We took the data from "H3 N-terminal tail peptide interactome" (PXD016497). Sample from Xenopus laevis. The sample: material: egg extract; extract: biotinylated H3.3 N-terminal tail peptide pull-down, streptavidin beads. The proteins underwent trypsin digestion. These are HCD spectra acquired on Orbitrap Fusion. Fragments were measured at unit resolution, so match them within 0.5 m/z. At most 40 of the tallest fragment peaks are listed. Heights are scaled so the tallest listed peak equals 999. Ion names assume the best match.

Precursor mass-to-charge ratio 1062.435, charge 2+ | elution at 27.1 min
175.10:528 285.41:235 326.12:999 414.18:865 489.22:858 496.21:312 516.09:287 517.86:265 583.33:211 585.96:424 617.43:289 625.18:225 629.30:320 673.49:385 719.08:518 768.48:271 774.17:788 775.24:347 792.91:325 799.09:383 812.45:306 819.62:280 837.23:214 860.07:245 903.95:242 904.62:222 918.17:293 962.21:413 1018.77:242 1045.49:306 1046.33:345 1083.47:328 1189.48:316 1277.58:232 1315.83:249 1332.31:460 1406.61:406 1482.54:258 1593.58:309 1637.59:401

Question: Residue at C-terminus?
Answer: Arginine, written R.

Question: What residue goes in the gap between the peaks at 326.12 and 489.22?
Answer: Peak-to-peak difference 163.10; matches tyrosine (Y), residue mass 163.06.

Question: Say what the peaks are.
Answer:
ion	m/z
y1 +R	175.10
y2 +C[Trioxidation]	326.12
y3 +Y	489.22
y5 +TE	719.08
y7 +DQ	962.21
y11	1332.31
y13²⁺ +TY	799.09
b3 +YIH	414.18
b5 +NT	629.30
b11	1277.58

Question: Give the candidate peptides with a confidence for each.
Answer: YIHNTYPSGEDQTEYC[Trioxidation]R [highly likely]